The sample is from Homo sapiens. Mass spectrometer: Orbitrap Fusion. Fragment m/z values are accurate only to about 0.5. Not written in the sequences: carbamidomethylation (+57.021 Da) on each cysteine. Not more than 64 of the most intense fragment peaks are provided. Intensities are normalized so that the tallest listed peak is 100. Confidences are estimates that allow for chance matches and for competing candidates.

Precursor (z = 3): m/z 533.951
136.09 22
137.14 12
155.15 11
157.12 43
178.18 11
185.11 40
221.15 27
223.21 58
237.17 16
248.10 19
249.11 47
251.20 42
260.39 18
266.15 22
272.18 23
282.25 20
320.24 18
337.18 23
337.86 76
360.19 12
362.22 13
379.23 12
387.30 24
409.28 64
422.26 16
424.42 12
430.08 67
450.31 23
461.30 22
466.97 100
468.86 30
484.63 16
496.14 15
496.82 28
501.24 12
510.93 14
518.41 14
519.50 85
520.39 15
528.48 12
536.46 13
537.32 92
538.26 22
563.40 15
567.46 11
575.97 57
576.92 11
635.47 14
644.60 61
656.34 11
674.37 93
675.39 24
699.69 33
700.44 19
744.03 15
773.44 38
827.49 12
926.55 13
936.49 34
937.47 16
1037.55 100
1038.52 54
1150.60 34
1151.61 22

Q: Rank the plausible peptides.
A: LAQHITYVHQHSR[Label:13C(6)15N(4)] 0.99

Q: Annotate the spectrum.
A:
y8 1037.55
y5 674.37
y4 537.32
y8^2+ 519.50
y5^2+ 337.86
y10^3+ 430.08
y3 409.28
y10^2+ 644.60
y9^2+ 575.97
y8 isotope 1038.52
a2 157.12
y1 or b2 185.11
y6 773.44
y7 936.49
y9 1150.60
y7^2+ 468.86
y6^2+ 387.30
y5 isotope 675.39
b4 450.31
y2 272.18
y4 isotope 538.26
imm Y 136.09
y9 isotope 1151.61
b5^2+ 282.25
a4 422.26
y7 isotope 937.47
b5 563.40
y12^2+ 744.03
y10-H2O^2+ 635.47
b8 926.55
b7 827.49

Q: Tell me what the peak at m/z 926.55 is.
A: The identity of the m/z 926.55 peak is b8: the first 8 residues (LAQHITYV), charge 1+.

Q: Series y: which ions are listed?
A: y2, y3, y4, y5, y6, y7, y8, y9, y10 and y12.